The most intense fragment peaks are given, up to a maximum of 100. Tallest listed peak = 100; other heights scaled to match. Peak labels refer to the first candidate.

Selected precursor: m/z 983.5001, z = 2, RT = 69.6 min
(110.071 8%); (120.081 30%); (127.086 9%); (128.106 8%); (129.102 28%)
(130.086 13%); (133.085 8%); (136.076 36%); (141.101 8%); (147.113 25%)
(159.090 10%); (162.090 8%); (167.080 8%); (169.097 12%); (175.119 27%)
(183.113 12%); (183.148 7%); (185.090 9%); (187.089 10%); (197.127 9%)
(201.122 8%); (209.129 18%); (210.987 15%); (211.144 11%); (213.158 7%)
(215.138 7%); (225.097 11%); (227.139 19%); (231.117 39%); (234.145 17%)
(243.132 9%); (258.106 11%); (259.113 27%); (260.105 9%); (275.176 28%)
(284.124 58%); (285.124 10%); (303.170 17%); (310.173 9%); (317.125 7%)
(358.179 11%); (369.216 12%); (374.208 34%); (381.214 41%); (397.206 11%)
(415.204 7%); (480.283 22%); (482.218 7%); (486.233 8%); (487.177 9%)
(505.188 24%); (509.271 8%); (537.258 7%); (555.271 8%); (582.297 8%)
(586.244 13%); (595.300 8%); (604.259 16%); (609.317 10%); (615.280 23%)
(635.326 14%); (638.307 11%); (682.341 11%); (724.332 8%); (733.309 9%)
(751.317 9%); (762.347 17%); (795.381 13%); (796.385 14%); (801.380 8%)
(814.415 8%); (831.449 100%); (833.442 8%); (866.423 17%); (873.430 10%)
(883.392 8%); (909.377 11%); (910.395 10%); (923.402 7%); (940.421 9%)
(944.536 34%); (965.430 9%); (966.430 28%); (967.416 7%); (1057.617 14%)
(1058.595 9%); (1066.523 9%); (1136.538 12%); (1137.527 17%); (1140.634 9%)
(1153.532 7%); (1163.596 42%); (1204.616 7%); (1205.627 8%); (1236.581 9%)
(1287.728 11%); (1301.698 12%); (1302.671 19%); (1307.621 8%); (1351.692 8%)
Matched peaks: 175.12 [y1] | 635.33 [y6] | 831.45 [y8] | 944.54 [y9] | 1057.62 [y10] | 227.14 [b2] | 358.18 [b3] | 486.23 [b4] | 615.28 [b5] | 762.35 [b6] | 909.38 [b7] | 814.42 [y8-NH3] | 1287.73 [y12-CH4SO] | 209.13 [b2-H2O] | 128.11 [a1] | 374.21 [int M(+15.99)IL] | 120.08 [Imm-F]
Candidate: (+42.01)-LAMQEFM(+15.99)ILPVGAANFR - 90%
Mass error: +0.2 ppm; Cleavages seen: 10 of 16; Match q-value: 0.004; Source protein: Alpha-enolase (ENO1, P06733)

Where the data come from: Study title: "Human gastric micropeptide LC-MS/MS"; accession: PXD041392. Source species: Homo sapiens. Sample details: extract: 3-10 kDa ultrafiltration fraction. Digestion enzyme: trypsin. Instrument used: Orbitrap Fusion Lumos. Fragmentation used: HCD.